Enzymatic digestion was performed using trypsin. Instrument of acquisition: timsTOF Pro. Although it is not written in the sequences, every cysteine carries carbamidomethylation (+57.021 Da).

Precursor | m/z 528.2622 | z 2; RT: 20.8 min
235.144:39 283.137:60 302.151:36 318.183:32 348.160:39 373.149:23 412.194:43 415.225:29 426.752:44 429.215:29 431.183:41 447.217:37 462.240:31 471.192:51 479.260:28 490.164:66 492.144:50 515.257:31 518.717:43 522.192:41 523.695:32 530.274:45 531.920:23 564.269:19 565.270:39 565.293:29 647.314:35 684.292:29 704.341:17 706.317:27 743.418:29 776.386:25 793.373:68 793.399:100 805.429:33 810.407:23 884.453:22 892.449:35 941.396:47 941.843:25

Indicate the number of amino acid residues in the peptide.
A total of 9 residues.

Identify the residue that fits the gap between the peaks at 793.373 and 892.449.
They sit 99.076 apart, and that matches valine (V) (residue mass 99.068).

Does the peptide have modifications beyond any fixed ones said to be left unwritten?
No.

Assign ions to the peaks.
  318.183 y3 +NGK
  447.217 y4 +E
  793.373 y7 +AQF
  892.449 y8 +V
  462.240 b4
  429.215 y4-H2O
  704.341 y6-H2O
  235.144 a2

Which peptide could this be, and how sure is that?
YVAQFENGK
P(correct): 0.99
Competing matches: -

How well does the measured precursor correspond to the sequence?
Expected m/z 528.2615; deviation +1.4 ppm.

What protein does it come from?
Bifunctional aspartate kinase/homoserine dehydrogenase I (BKM63_13825, A0A1J7BSB9), residues 745 to 753; number of other genes with the same peptide: 1.